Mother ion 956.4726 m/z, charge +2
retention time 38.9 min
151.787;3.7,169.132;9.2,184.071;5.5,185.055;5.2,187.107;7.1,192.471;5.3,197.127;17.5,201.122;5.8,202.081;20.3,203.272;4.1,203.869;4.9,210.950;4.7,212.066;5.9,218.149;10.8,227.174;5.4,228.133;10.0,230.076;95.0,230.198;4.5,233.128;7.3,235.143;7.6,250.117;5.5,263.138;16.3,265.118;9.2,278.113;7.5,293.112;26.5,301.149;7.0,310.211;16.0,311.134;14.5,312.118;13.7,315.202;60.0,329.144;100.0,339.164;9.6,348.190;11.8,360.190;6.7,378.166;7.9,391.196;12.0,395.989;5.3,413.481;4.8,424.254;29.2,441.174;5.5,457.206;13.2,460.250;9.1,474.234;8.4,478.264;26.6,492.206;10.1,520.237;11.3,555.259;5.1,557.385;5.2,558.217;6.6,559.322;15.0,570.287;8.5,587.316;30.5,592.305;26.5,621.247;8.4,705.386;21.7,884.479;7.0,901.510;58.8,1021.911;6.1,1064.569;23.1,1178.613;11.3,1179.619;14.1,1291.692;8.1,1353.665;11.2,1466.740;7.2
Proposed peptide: NDVYELNYPVLNYPAK
Posterior probability: 0.99
Close rivals: n/a
PTMs: none
Elemental formula: C89H130N20O27
Calculated mass: 1910.9414 Da
Organism: Flavobacterium johnsoniae
Assignments: 329.144 b3, 230.076 b2, 315.202 y3, 901.510 y8, 587.316 internal PVLNY, 424.254 internal PVLN, 478.264 y4, 293.112 internal YE, 592.305 y5, 1064.569 y9, 705.386 y6, 202.081 a2, 197.127 internal PV, 263.138 internal VY, 310.211 internal PVL, 311.134 b3-H2O, 1179.619 y10 isotope, 312.118 b3-NH3, 391.196 internal LNY, 520.237 internal YELN, 1178.613 y10, 218.149 y2, 492.206 b4, 228.133 internal LN, 169.132 internal PV-CO, 265.118 internal YE-CO, 460.250 y4-H2O, 621.247 b5, 474.234 internal NYPV, 1291.692 y11, 378.166 internal DVY, 235.143 internal VY-CO, 278.113 internal NY, 301.149 a3, 884.479 y8-NH3, 360.190 internal YPV, 212.066 b2-H2O, 201.122 y2-NH3, 250.117 internal NY-CO

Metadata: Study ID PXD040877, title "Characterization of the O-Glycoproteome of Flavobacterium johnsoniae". The sample was obtained from Flavobacterium johnsoniae UW101. Recorded for this sample: strain: UW101; material: soluble fraction; extract: SDS-PAGE gel bands, trypsin digest. Digestion was done with trypsin. Instrument for these spectra: Orbitrap Fusion Lumos.